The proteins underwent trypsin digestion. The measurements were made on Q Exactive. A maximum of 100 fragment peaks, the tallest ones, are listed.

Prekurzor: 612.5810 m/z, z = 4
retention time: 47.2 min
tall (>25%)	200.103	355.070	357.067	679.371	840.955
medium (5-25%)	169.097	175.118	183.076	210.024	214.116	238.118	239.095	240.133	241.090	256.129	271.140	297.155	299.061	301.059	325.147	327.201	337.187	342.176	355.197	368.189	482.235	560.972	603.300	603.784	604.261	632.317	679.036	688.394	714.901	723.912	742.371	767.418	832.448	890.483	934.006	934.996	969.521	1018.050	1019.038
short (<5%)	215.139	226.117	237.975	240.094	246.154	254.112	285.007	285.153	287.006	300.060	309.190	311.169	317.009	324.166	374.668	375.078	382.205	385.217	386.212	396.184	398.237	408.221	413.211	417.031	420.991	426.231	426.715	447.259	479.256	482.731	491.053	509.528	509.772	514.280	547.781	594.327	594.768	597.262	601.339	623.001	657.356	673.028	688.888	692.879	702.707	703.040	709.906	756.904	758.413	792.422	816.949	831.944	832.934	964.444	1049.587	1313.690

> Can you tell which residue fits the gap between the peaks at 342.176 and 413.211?
A difference of 71.035 is observed; it matches alanine (A), residue mass 71.037.

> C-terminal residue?
That is glutamate (E).

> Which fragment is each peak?
mz,ion
632.317,y6
657.356,y12++
692.879,y13++
756.904,y14++
792.422,y15++
840.955,y16++
560.972,y16+++
890.483,y17++
934.006,y18++
623.001,y18+++
969.521,y19++
1018.050,y20++
679.036,y20+++
702.707,y21+++
200.103,b2
271.140,b3
342.176,b4
413.211,b5
767.418,b9
758.413,b16++
831.944,y16-H2O++
832.448,y16-NH3++
183.076,b2-NH3
254.112,b3-NH3
324.166,b4-H2O
325.147,b4-NH3
396.184,b5-NH3
385.217,a5
169.097,internal-AP
214.116,internal-AAA
238.118,internal-PAS-H2O
240.133,internal-AAP
256.129,internal-PAS
297.155,internal-PAQ
309.190,internal-PTK-H2O
311.169,internal-AAAP
327.201,internal-PTK
355.197,internal-PASV
368.189,internal-PAQA
386.212,internal-RTQ
398.237,internal-APTK
679.371,y20+++ isotope
703.040,y21+++ isotope

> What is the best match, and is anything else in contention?
AQAAAPASVPAQAPKRTQAPTKASE (99%)

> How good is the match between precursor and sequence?
The theoretical m/z is 612.5805, which gives an error of +0.8 ppm.

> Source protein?
Large ribosomal subunit protein eL29 (RPL29, P47914, Homo sapiens), residues 135 to 159.